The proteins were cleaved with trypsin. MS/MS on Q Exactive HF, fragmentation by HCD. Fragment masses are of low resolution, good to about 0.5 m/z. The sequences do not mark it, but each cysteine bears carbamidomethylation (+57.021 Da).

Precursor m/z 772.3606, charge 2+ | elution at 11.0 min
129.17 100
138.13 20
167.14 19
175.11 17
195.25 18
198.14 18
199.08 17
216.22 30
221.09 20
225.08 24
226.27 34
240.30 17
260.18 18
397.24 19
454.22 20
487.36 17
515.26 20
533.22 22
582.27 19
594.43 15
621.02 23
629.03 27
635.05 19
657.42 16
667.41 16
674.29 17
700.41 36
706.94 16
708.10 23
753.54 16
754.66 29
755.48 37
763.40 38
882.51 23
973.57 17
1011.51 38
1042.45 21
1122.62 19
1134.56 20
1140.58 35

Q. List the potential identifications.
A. MGSKEEENGQGHLK 0.99

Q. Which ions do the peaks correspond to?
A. 129.17 (y1-H2O) | 260.18 (y2) | 397.24 (y3) | 454.22 (y4) | 515.26 (b5-H2O) | 533.22 (b5) | 582.27 (y5) | 635.05 (y11++) | 706.94 (y13++) | 753.54 (y7) | 763.40 (parent-H2O++) | 882.51 (y8) | 1011.51 (y9) | 1140.58 (y10)

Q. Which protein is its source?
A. Phosphorylated adapter RNA export protein (PHAX, Q9H814), residues 185 to 198.

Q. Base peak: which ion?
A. m/z 129.17 is labelled y1-H2O, which refers to the last residue (K), charge 1+ after loss of water.

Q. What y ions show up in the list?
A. y2, y3, y4, y5, y7, y8, y9, y10, y11 and y13.